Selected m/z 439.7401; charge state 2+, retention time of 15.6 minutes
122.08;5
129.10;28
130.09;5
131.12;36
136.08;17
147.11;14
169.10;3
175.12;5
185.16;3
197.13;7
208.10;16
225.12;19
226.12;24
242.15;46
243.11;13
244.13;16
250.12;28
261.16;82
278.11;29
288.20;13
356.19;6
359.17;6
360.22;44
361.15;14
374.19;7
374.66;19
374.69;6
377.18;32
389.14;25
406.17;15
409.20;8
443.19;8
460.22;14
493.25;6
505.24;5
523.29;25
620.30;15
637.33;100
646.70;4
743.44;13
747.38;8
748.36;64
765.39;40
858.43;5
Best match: LQNYVNK (0.99)
Modifications: none
Monoisotopic mass: 877.4658 Da
Precursor mass error: -0.1 ppm
Matched intensity: 72%
Bonds covered: 6 of 6
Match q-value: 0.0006
Neutral mass: 877.466 Da
Stretches of unproven order: none
What each peak is: 129.10 -> y1-H2O, 130.09 -> y1-NH3, 136.08 -> immonium Y, 147.11 -> y1, 225.12 -> b2-NH3, 242.15 -> b2, 243.11 -> int. QN, 244.13 -> y2-NH3, 250.12 -> int. NY-CO, 261.16 -> y2, 278.11 -> int. NY, 356.19 -> b3, 360.22 -> y3, 377.18 -> int. NYV, 406.17 -> int. QNY, 505.24 -> int. QNYV, 523.29 -> y4, 620.30 -> y5-NH3, 637.33 -> y5, 748.36 -> y6-NH3, 765.39 -> y6

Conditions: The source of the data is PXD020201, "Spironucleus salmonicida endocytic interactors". Biological source: Spironucleus salmonicida. Sample details: extract: native anti-HA co-immunoprecipitation eluate. Enzyme used for proteolysis: trypsin. Note that the instrument was Orbitrap Fusion Lumos.